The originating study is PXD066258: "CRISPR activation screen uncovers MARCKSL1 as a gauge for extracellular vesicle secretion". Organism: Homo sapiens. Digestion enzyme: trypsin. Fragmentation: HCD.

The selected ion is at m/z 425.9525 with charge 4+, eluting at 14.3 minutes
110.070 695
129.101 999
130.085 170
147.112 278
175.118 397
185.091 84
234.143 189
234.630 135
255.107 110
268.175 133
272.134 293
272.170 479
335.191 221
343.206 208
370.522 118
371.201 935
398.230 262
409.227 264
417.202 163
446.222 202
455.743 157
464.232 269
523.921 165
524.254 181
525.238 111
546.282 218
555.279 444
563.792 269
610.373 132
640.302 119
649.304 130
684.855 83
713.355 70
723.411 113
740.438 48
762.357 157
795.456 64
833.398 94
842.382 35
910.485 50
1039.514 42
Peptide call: DRVPPSSEASEHHPR (prob. 99%)
Chemical formula: C70H109N25O25; Monoisotopic mass: 1699.8026 Da; Mass error: -12.8 ppm; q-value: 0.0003; Organism: Homo sapiens
Assigned peaks: 110.07 = imm H, 175.12 = y1, 185.09 = int PS, 234.63 = b4^2+, 255.11 = b2-NH3, 272.13 = b2, 272.17 = y2, 343.21 = a3, 371.20 = b3, 409.23 = y3, 417.20 = y7^2+, 525.24 = y9^2+, 546.28 = y4, 762.36 = y6, 833.40 = y7